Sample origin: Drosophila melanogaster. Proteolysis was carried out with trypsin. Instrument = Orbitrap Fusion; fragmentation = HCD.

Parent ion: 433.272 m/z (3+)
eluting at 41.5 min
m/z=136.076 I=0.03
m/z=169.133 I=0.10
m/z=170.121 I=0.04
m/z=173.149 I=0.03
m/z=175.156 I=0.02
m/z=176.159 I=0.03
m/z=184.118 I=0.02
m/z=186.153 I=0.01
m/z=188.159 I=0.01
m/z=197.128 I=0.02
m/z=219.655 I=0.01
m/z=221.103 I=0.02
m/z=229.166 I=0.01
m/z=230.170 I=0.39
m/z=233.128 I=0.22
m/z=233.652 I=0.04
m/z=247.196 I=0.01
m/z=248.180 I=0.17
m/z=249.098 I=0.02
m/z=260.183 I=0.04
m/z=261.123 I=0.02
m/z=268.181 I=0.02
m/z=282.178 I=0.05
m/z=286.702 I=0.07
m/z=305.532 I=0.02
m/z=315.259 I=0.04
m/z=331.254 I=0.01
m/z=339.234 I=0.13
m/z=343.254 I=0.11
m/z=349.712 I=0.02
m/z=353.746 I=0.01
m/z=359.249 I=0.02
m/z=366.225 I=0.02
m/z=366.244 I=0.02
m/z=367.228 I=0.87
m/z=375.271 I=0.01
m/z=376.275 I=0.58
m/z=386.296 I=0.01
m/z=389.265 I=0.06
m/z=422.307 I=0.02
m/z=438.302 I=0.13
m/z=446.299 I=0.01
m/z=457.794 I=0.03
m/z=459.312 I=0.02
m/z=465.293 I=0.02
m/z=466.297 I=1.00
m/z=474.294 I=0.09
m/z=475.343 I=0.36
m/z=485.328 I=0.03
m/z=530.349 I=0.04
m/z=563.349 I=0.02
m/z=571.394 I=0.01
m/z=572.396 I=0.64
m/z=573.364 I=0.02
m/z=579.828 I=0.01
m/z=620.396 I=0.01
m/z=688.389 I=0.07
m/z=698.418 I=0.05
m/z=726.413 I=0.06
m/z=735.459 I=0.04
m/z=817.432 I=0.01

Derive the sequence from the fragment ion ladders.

The precursor at m/z 433.272, charge 3+, has a neutral mass of 1296.794 Da.

Series: y; read from: C-terminus; start: water plus a proton (19.018):
y1 376.275: +357.257 = K(+229.16)
y2 475.343: +99.068 = V
y3 572.396: +97.053 = P
y4 735.459: +163.063 = Y
Last y ion to MH+: 562.34 = a stretch of undetermined residues

b ions: N-terminus first, starting mass one proton (1.007):
b1 367.228: +366.221 = H with the terminal +229.16
b2 466.297: +99.069 = V
b3 563.349: +97.052 = P
b4 726.413: +163.064 = Y
From the end of the b ladder to the whole peptide (MH+, less water): 553.38 = a stretch of undetermined residues

The assignment is [TMT6plex]-HVPYPVK[TMT6plex], and calculation gives its mass as 1296.796 Da.

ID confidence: high, 99%
Peak assignments: y1 +K[TMT6plex] at 376.28, y2 +V at 475.34, y3 +P at 572.40, y3^2 at 286.70, y4 +Y at 735.46, b1 +[TMT6plex]-H at 367.23, b1^2 at 184.12, b2 +V at 466.30, b2^2 at 233.65, b3 +P at 563.35, b3^2 at 282.18, b4 +Y at 726.41, y1-NH3 at 359.25, a1 at 339.23, a2 at 438.30, a4 at 698.42, VP-CO internal at 169.13, VP internal at 197.13, PY-CO internal at 233.13, PY internal at 261.12, imm(Y) at 136.08, intact tag at 230.17